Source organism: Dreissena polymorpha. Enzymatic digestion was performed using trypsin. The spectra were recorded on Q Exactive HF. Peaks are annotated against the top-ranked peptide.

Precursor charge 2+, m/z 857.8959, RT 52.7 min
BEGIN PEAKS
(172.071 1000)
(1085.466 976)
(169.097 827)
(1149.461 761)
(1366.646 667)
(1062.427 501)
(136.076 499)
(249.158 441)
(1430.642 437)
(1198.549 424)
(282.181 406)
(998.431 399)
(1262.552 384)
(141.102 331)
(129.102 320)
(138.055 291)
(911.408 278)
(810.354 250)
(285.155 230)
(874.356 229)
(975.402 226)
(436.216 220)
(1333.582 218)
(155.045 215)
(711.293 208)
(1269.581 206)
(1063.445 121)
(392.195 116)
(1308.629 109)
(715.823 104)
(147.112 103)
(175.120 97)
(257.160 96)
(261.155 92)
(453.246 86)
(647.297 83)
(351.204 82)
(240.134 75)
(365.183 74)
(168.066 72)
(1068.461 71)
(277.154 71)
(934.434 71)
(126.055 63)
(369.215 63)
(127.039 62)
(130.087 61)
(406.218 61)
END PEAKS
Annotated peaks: 175.120 = y1, 711.293 = y5, 874.356 = y6, 975.402 = y7, 1062.427 = y8, 1149.461 = y9, 1262.552 = y10, 1333.582 = y11, 1430.642 = y12, 715.823 = y12++, 172.071 = b2, 285.155 = b3, 453.246 = b5, 647.297 = y5-CH4SO, 810.354 = y6-CH4SO, 911.408 = y7-CH4SO, 998.431 = y8-CH4SO, 1085.466 = y9-CH4SO, 1198.549 = y10-CH4SO, 1269.581 = y11-CH4SO, 1366.646 = y12-CH4SO, 155.045 = b2-NH3, 365.183 = b4-NH3, 436.216 = b5-NH3, 257.160 = a3, 141.102 = int. PA-CO, 169.097 = int. PA, 282.181 = int. LPA, 369.215 = int. PALS, 136.076 = immonium Y
Top candidate: GNLPALSSTYTQM[+15.9949]C[+57.0215]R, probability 99%
Molecular formula: C70H115N21O25S2; Error: -2.4 ppm; Bond coverage: 10 of 14; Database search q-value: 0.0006; Source protein: EGF-like domain-containing protein (DPMN_004896, A0A9D4MSG1); Organism: Dreissena polymorpha; Neutral mass: 1713.777 Da